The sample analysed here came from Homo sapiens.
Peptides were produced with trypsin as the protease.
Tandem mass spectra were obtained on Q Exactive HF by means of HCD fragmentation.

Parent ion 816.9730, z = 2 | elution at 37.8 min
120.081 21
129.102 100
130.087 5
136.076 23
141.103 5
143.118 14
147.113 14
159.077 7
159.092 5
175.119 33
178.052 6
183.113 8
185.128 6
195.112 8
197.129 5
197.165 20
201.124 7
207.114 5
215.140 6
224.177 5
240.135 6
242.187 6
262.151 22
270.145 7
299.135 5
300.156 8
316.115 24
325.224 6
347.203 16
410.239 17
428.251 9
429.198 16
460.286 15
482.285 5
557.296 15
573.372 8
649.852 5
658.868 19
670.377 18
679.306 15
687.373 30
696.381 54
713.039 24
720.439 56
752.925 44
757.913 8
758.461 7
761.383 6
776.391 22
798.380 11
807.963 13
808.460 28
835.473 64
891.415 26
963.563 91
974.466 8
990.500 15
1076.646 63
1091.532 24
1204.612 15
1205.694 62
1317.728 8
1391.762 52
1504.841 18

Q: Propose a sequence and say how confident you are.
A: KIE[Carbamidomethyl]EIKDFLLTAR
Estimated probability: 0.90

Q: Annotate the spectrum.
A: 175.119 (y1) | 347.203 (y3) | 460.286 (y4) | 573.372 (y5) | 720.439 (y6) | 835.473 (y7) | 963.563 (y8) | 482.285 (y8++) | 1076.646 (y9) | 1205.694 (y10) | 1391.762 (y11) | 696.381 (y11++) | 1504.841 (y12) | 752.925 (y12++) | 242.187 (b2) | 428.251 (b3) | 557.296 (b4) | 670.377 (b5) | 687.373 (y11-H2O++) | 224.177 (b2-H2O) | 410.239 (b3-H2O) | 807.963 (precursor-H2O++) | 808.460 (precursor-NH3++) | 197.129 (LT-H2O internal) | 215.140 (LT internal) | 300.156 (IE[Carbamidomethyl] internal) | 316.115 (E[Carbamidomethyl]E internal) | 429.198 (IE[Carbamidomethyl]E internal) | 120.081 (F immonium)

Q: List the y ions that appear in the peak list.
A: y1, y3, y4, y5, y6, y7, y8, y9, y10, y11 and y12.